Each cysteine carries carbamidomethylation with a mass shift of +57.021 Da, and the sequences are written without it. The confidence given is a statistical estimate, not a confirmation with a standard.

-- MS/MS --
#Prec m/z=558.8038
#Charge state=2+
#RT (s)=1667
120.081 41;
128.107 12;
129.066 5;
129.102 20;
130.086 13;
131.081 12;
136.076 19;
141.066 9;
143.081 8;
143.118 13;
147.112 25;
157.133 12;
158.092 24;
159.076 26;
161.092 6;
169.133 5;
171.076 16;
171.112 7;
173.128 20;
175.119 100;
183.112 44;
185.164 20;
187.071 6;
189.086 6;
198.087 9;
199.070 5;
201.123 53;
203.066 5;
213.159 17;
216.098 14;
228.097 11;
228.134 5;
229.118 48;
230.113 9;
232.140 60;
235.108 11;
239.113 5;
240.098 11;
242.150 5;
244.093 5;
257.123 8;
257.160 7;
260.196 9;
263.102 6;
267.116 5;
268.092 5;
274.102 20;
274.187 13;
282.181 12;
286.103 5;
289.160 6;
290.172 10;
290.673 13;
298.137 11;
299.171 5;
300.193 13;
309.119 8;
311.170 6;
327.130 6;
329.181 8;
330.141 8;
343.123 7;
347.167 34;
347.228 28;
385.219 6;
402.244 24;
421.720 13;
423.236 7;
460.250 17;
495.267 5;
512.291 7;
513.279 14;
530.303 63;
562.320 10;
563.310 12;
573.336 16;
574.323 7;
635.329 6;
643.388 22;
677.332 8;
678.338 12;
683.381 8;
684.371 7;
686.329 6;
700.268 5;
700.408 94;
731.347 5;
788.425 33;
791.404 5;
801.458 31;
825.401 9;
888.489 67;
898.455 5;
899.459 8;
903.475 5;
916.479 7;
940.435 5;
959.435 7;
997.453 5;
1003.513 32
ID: LDSTGIQQVR
P(correct): 99%
PTMs: none
Molecular formula: C46H81N15O17
Theoretical neutral mass: 1115.5935 Da
Share of listed intensity explained: 40%
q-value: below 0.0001
Source protein: Plasmid ATP-dependent helicase (PMI2480, B4EWU7)
Residues: 210-219
Taxon: Proteus mirabilis
Neutral mass: 1115.593 Da
Order taken from the database: none
Ions assigned: 158.092: y1-NH3 | 175.119: y1 | 201.123: a2 | 229.118: b2 | 257.160: y2-NH3 | 274.187: y2 | 298.137: b3-H2O | 299.171: internal-GIQ | 385.219: y3-NH3 | 402.244: y3 | 512.291: y4-H2O | 513.279: y4-NH3 | 530.303: y4 | 643.388: y5 | 683.381: y6-NH3 | 700.408: y6 | 801.458: y7 | 825.401: b8-H2O | 888.489: y8 | 1003.513: y9

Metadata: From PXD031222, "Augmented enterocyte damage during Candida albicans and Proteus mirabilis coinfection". The study's record names Candida albicans and Proteus mirabilis HI4320. Sample details: strain: HI4320; medium: KBM cell culture medium; treatment: none (unconditioned medium); time: 5 h. Enzyme: trypsin. Which instrument? Q Exactive HF.